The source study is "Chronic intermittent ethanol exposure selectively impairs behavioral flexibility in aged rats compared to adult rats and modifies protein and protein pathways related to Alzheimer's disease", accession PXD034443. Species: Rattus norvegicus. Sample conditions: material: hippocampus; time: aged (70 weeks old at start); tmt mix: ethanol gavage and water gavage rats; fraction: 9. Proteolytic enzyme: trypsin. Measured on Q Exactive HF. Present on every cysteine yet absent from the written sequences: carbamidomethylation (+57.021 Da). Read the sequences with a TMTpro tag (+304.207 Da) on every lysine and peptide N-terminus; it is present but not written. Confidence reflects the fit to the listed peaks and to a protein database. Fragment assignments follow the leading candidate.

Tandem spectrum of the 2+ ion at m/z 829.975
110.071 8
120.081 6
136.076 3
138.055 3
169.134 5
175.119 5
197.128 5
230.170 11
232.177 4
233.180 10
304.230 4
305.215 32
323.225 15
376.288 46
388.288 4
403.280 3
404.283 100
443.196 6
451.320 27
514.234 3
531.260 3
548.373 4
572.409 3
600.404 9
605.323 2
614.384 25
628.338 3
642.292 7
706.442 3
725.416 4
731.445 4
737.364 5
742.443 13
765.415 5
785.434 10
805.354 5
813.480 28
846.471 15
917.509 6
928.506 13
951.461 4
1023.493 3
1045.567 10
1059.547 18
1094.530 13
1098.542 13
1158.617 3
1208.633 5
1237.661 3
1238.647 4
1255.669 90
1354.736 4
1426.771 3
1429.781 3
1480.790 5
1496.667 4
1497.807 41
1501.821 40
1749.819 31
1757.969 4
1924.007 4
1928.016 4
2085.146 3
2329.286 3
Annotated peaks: 136.076 (imm. Y); 169.134 (int(PV-CO)); 197.128 (int(PV)); 305.215 (whole tag); 376.288 (a1); 404.283 (b1); 443.196 (int(PVMD)); 451.320 (y1); 514.234 (int(PVMDA)); 572.409 (a3); 600.404 (b3); 614.384 (y2); 628.338 (y8(2+)); 642.292 (int(PVMDAQ)); 725.416 (y3-NH3); 731.445 (b4); 742.443 (y3); 813.480 (y4); 846.471 (b5); 917.509 (b6); 928.506 (y5); 1045.567 (b7); 1059.547 (y6); 1158.617 (y7); 1208.633 (b8); 1237.661 (y8-H2O); 1238.647 (y8-NH3); 1255.669 (y8)
Possible identities:
- VPVMDAQYK [0.99]
Elemental formula: C63[13C]14H125N13[15N]4O20S | Calculated monoisotopic mass: 1657.9359 Da | Intensity explained: 63% | Backbone bonds with an ion: 8 of 8 | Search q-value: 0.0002 | Observed mass: 1657.935 Da | Stretches of unproven order: none